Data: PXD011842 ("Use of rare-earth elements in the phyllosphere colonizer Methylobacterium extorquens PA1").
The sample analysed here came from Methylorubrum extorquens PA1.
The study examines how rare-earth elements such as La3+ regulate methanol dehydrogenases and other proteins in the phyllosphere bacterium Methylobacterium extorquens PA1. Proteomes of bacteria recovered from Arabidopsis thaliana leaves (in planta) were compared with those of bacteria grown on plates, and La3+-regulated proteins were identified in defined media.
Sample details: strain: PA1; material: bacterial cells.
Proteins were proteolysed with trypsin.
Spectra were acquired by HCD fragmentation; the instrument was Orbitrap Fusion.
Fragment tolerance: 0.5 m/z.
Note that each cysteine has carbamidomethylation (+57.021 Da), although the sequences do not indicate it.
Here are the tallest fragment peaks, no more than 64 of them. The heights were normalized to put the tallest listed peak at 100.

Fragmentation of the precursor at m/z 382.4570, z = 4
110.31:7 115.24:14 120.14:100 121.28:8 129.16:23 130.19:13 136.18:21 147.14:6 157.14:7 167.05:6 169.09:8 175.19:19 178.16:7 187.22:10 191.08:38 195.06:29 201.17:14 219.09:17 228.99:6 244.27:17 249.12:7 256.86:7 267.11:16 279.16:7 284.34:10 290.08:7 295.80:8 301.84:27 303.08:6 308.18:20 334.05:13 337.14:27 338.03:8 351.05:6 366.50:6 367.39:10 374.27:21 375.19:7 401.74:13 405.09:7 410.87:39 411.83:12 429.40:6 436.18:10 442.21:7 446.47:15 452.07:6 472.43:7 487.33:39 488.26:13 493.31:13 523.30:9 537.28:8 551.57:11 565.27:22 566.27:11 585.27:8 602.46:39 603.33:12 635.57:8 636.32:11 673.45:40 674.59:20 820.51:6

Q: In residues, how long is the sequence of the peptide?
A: The peptide is 15 residues long.

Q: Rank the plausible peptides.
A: GHLAGEAAFADLAKR, firm, 99%

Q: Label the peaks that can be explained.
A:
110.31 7 ?
115.24 14 ?
120.14 100 immonium F
121.28 8 ?
129.16 23 ?
130.19 13 ?
136.18 21 ?
147.14 6 ?
157.14 7 y1-H2O
167.05 6 a2
169.09 8 ?
175.19 19 y1
178.16 7 ?
187.22 10 ?
191.08 38 ?
195.06 29 b2
201.17 14 ?
219.09 17 ?
228.99 6 ?
244.27 17 y4++
249.12 7 ?
256.86 7 ?
267.11 16 ?
279.16 7 ?
284.34 10 ?
290.08 7 b3-H2O
295.80 8 ?
301.84 27 y5++
303.08 6 ?
308.18 20 b3
334.05 13 ?
337.14 27 ?
338.03 8 ?
351.05 6 ?
366.50 6 ?
367.39 10 ?
374.27 21 y3
375.19 7 y3 isotope
401.74 13 ?
405.09 7 ?
410.87 39 y7++
411.83 12 ?
429.40 6 ?
436.18 10 b5
442.21 7 ?
446.47 15 y8++
452.07 6 ?
472.43 7 ?
487.33 39 y4
488.26 13 y4 isotope
493.31 13 ?
523.30 9 ?
537.28 8 ?
551.57 11 ?
565.27 22 b6
566.27 11 ?
585.27 8 ?
602.46 39 y5
603.33 12 y5 isotope
635.57 8 ?
636.32 11 b7
673.45 40 y6
674.59 20 y6 isotope
820.51 6 y7

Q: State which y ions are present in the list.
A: y1, y3, y4, y5, y6, y7 and y8.